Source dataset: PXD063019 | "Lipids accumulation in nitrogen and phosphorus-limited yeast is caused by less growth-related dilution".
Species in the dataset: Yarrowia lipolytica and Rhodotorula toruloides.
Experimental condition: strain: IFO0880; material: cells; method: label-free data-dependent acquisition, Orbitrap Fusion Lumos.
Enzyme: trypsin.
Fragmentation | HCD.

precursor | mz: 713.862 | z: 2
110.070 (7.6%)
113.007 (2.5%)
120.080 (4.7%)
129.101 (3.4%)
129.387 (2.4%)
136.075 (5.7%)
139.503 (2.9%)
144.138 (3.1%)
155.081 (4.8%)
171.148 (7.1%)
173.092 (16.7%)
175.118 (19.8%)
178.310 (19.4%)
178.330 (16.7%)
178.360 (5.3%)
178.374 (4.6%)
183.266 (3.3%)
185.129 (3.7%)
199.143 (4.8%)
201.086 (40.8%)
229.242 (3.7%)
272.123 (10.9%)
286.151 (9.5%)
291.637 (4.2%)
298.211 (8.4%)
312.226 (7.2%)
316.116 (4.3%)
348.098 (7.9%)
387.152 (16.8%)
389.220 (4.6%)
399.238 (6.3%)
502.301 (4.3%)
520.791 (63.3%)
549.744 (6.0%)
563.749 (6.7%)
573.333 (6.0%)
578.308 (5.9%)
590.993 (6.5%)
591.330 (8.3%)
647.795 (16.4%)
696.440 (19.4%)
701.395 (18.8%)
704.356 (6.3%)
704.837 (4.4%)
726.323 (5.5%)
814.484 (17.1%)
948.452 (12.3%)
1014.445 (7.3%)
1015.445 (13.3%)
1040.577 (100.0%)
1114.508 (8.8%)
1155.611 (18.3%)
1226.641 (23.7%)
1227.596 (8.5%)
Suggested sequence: AEADPEIQALVDR
Estimated confidence: 99%
Alternatives: none in contention
Modified residues: none; Monoisotopic mass: 1425.7100 Da; Cleavages seen: 9 of 12; Measured neutral mass: 1425.709 Da; Termini: one end was not made by the enzyme; Residues whose order the peaks leave open: A1-E2, P5-E6, V11-D12
Explained peaks:
110.070 (7.6%) "?"
113.007 (2.5%) "?"
120.080 (4.7%) "?"
129.101 (3.4%) "?"
129.387 (2.4%) "?"
136.075 (5.7%) "?"
139.503 (2.9%) "?"
144.138 (3.1%) "?"
155.081 (4.8%) "?"
171.148 (7.1%) "?"
173.092 (16.7%) "a2"
175.118 (19.8%) "y1"
178.310 (19.4%) "?"
178.330 (16.7%) "?"
178.360 (5.3%) "?"
178.374 (4.6%) "?"
183.266 (3.3%) "?"
185.129 (3.7%) "int. AL"
199.143 (4.8%) "?"
201.086 (40.8%) "b2"
229.242 (3.7%) "?"
272.123 (10.9%) "b3"
286.151 (9.5%) "?"
291.637 (4.2%) "?"
298.211 (8.4%) "?"
312.226 (7.2%) "?"
316.116 (4.3%) "int. EAD"
348.098 (7.9%) "?"
387.152 (16.8%) "b4"
389.220 (4.6%) "y3"
399.238 (6.3%) "?"
502.301 (4.3%) "y4"
520.791 (63.3%) "y9++"
549.744 (6.0%) "?"
563.749 (6.7%) "?"
573.333 (6.0%) "y5"
578.308 (5.9%) "y10++"
590.993 (6.5%) "?"
591.330 (8.3%) "?"
647.795 (16.4%) "?"
696.440 (19.4%) "?"
701.395 (18.8%) "y6"
704.356 (6.3%) "?"
704.837 (4.4%) "?"
726.323 (5.5%) "b7"
814.484 (17.1%) "y7"
948.452 (12.3%) "?"
1014.445 (7.3%) "?"
1015.445 (13.3%) "?"
1040.577 (100.0%) "y9"
1114.508 (8.8%) "?"
1155.611 (18.3%) "y10"
1226.641 (23.7%) "y11"
1227.596 (8.5%) "?"